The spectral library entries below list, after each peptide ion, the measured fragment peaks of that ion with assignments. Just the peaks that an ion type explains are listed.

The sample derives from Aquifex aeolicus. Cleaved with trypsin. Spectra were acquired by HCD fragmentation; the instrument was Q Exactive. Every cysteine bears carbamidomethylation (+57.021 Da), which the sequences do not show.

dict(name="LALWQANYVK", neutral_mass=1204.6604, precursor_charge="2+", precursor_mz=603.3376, mass_to_charge=[157.133, 159.092, 185.128, 246.180, 298.215, 409.243, 454.737, 477.207, 523.291, 594.324, 705.360, 722.382, 908.462, 1021.552, 1092.582], rel=[56, 50, 89, 14, 10, 16, 13, 11, 18, 40, 18, 75, 100, 44, 25], ion=["a2", "immonium W", "b2", "y2", "b3", "y3", "y7^2", "int. QANY", "y4", "y5", "y6-NH3", "y6", "y7", "y8", "y9"])
Est. probability: 0.99

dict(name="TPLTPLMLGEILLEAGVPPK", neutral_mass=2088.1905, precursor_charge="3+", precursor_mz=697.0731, mass_to_charge=[171.112, 187.070, 197.127, 199.179, 215.137, 227.174, 228.132, 243.132, 244.163, 300.154, 341.216, 413.235, 497.306, 568.343, 736.387, 754.417, 810.471, 867.490, 923.553, 924.534, 1035.544, 1053.554, 1166.640, 1279.722, 1280.725], rel=[5, 10, 5, 15, 14, 9, 5, 9, 18, 8, 100, 7, 6, 7, 6, 14, 20, 7, 12, 10, 6, 33, 19, 7, 8], ion=["y3^2", "int. GE", "int. VP", "int. IL-CO", "int. LT", "int. IL", "int. AGV", "int. EI", "y2", "int. LGE", "y3", "b4", "y5", "y6", "b7-H2O", "b7", "y8", "b8", "y9", "b9", "b10-H2O", "b10", "b11", "b12", "b12+i"])
Est. probability: 0.95